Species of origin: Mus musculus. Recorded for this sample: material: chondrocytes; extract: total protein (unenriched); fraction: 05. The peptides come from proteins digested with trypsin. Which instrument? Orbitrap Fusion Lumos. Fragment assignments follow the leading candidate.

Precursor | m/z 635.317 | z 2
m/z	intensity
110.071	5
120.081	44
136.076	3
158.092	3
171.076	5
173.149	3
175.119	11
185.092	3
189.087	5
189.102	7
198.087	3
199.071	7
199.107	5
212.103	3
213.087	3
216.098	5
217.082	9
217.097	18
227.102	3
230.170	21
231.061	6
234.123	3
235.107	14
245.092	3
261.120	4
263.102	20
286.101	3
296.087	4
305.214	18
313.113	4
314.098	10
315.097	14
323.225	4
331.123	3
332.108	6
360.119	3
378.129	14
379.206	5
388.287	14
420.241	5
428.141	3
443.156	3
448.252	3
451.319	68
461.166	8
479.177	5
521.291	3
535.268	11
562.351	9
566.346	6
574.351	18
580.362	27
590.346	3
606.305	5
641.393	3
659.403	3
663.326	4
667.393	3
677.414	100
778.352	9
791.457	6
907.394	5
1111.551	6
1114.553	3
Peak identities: 451.319 [y1 +K[TMTpro]], 580.362 [y2 +E], 677.414 [y3 +P], 791.457 [y4 +N], 263.102 [b2 +FD], 378.129 [b3 +D], 479.177 [b4 +T], 562.351 [y2-H2O], 659.403 [y3-H2O], 245.092 [b2-H2O], 360.119 [b3-H2O], 461.166 [b4-H2O], 235.107 [a2], 189.087 [int DT-CO], 198.087 [int TN-H2O], 199.071 [int DT-H2O], 199.107 [int PE-CO], 212.103 [int NP], 216.098 [int TN], 217.082 [int DT], 227.102 [int PE], 231.061 [int DD], 313.113 [int DTN-H2O], 314.098 [int DDT-H2O], 331.123 [int DTN], 332.108 [int DDT], 120.081 [imm F], 305.214 [intact tag]
Top hit: FDDTNPEK[TMTpro]
How sure: very strong
Calculated monoisotopic mass: 1268.6209 Da | Backbone bonds with an ion: 6 of 7 | Order not shown by the fragments: F1-D2